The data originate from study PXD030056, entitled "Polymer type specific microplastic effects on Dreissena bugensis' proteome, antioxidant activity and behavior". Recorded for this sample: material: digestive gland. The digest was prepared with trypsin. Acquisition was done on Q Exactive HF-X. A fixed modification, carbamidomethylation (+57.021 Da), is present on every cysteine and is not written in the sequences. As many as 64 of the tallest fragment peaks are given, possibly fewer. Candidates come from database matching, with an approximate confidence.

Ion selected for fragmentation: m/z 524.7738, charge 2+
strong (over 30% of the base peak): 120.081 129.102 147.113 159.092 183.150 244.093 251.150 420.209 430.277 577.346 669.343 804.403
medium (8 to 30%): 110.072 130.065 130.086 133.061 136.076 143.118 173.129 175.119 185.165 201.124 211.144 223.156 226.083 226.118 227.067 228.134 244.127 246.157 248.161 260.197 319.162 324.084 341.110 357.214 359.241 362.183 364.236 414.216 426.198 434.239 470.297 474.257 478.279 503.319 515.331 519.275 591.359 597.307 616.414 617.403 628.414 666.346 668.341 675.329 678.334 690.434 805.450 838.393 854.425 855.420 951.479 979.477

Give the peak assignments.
{"175.119": "y1 +R", "246.157": "y2 +A", "359.241": "y3 +L", "430.277": "y4 +A", "577.346": "y5 +F", "690.434": "y6 +L", "805.450": "y7 +D", "244.093": "b2 +EN", "226.083": "b2-H2O", "227.067": "b2-NH3", "341.110": "b3-H2O", "120.081": "immonium F"}

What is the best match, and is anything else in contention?
#1 ENDLFALAR	very high

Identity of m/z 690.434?
The peak at m/z 690.434 comes from y6, that is, the last 6 residues (LFALAR), charge 1+.

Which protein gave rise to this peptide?
Aminopeptidase (DPMN_188354, A0A9D4DQQ9, Dreissena polymorpha), residues 658 to 666.

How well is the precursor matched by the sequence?
With a calculated m/z of 524.7747, the error comes to -1.8 ppm.

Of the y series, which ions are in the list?
y1, y2, y3, y4, y5, y6 and y7.